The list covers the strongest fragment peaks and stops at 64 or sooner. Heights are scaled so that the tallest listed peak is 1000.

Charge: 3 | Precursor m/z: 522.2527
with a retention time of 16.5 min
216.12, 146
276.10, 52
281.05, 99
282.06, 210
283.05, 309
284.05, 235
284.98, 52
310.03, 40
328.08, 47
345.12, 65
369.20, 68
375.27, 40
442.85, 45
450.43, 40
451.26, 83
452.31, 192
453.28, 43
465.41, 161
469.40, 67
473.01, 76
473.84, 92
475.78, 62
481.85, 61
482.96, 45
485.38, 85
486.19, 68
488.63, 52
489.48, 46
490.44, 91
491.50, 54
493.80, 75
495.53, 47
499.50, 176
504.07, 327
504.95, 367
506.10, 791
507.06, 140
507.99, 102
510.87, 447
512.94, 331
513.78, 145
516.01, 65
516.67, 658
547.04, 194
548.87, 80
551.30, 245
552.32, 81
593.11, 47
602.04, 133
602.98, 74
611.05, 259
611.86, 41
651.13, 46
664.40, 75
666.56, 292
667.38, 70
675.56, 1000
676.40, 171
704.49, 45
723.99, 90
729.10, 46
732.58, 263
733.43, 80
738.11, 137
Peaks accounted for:
  452.31 y4+
  551.30 y5+ +V
  664.40 y6+ +L
  465.41 y8++ +HQ
  547.04 y9++ +M[+31.9898]
  611.05 y10++ +Q
  675.56 y11++ +E
  732.58 y12++ +N
  216.12 b2+ +TN
  345.12 b3+ +E
  451.26 b7++
  328.08 b3-NH3+
  516.67 p-H2O+++
  453.28 y4+ isotope
  552.32 y5+ isotope
Possible identities:
1) TNEQM[+31.9898]HQLVAAYK - very likely, 90%
Modifications: dioxidation on M5; Elemental formula: C66H105N19O23S; Theoretical neutral mass: 1563.7351 Da; Precursor mass error: +0.7 ppm; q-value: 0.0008; Source protein: Annexin A6 (ANXA6, P08133); Location: 123-135; Stretches of unproven order: H6-Q7, A10-K13

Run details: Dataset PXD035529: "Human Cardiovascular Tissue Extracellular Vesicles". Sample conditions: organism: Homo sapiens; material: carotid artery tissue extracellular vesicles. The sample was digested using trypsin. Note that the data were acquired on Orbitrap Fusion Lumos with CID fragmentation. The fragment scans are low resolution (about ±0.5 m/z).